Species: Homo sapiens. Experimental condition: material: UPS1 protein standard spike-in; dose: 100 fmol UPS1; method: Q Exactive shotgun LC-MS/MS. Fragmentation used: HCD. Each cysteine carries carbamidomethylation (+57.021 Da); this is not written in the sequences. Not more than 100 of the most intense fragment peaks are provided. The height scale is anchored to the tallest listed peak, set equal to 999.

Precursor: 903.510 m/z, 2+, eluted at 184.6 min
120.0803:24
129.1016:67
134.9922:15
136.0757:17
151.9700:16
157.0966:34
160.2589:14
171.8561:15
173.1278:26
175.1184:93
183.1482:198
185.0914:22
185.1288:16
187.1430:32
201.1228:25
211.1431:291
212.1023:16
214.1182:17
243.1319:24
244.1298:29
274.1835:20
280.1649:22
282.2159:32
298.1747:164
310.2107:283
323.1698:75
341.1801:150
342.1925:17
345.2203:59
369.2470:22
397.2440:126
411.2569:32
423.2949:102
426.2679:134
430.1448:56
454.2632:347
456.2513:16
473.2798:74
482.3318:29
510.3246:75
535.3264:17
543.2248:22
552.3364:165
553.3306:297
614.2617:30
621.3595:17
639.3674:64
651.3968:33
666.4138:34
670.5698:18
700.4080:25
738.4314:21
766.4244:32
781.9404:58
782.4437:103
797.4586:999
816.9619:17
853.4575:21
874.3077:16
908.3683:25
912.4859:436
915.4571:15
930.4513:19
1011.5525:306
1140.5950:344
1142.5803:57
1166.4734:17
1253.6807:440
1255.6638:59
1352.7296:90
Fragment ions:
- y1 +R, 175.1184
- y2 +V, 274.1835
- y3 +A, 345.2203
- y4 +Q, 473.2798
- y6 +NI, 700.4080
- y7 +P, 797.4586
- y8 +D, 912.4859
- y9 +V, 1011.5525
- y10 +E, 1140.5950
- y11 +L, 1253.6807
- y12 +V, 1352.7296
- y14^2+ +PL, 781.9404
- b1 +(carb)-L, 157.0966
- b2 +S, 244.1298
- b3 +P, 341.1801
- b4 +L, 454.2632
- b5 +V, 553.3306
- b6 +L, 666.4138
- y4-NH3, 456.2513
- b3-H2O, 323.1698
- b5-H2O, 535.3264
- a1, 129.1016
- a4, 426.2679
- internal PL-CO, 183.1482
- internal SP, 185.0914
- internal PL, 211.1431
- internal PN, 212.1023
- internal LE, 243.1319
- internal SPL-H2O, 280.1649
- internal SPL, 298.1747
- internal PLV, 310.2107
- internal SPLV, 397.2440
- internal PLVL, 423.2949
- internal PLVLE, 552.3364
- y14^2+ isotope, 782.4437
Hits:
- (carb)-LSPLVLEVDPNIQAVR | confident, 99%
PTMs: carbamylation on the N-terminus
Theoretical neutral mass: 1805.0047 Da
Matched intensity: 85%
Observed mass: 1805.005 Da